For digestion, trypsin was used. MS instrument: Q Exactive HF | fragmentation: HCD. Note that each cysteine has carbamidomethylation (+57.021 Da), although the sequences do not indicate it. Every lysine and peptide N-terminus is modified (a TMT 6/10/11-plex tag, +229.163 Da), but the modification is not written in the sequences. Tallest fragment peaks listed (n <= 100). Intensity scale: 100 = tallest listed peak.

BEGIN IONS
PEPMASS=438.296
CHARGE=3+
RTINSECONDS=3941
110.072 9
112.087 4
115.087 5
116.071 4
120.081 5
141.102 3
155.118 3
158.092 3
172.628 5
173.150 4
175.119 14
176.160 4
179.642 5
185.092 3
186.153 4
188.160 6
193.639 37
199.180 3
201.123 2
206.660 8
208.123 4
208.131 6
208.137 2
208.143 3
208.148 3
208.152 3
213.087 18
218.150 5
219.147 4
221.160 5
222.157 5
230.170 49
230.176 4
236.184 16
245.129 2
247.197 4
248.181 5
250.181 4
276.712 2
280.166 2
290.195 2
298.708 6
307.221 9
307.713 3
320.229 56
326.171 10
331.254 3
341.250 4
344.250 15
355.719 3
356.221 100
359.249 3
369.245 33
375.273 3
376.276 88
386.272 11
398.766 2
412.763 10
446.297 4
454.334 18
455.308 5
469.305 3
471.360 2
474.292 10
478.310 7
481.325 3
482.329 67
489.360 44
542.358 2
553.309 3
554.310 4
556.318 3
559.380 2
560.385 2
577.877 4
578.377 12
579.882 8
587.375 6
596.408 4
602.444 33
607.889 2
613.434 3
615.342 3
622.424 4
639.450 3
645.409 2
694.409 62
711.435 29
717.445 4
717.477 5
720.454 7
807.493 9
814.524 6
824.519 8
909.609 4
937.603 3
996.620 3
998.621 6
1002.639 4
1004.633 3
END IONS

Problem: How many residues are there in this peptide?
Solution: It has 7 residues.

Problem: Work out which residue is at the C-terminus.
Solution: Lysine, K.

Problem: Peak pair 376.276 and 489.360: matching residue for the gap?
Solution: The difference is 113.084, which corresponds to leucine or isoleucine (L/I), residue mass 113.084.

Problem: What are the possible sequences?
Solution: RLPDLIK
Confidence: secure

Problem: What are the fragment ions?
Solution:
ion	m/z
y1	376.276
y2	489.360
y3	602.444
y4	717.477
y5	814.524
b1	386.272
b1(2+)	193.639
b2(2+)	250.181
b3	596.408
b3(2+)	298.708
b4	711.435
b4(2+)	356.221
b5	824.519
b5(2+)	412.763
b6	937.603
b6(2+)	469.305
y1-NH3	359.249
b2-NH3	482.329
b3-NH3(2+)	290.195
b4-NH3	694.409
b5-NH3	807.493
a2	471.360
a6	909.609
int PD-CO	185.092
int PD	213.087
int LPD	326.171
Imm-R-NH3	112.087
tag ion	230.170

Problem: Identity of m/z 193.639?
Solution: The ion b1(2+) gives the peak at m/z 193.639; it corresponds to the first residue (R), charge 2+.

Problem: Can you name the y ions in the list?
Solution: y1, y2, y3, y4 and y5.

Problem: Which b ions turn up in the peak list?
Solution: b1, b2, b3, b4, b5 and b6.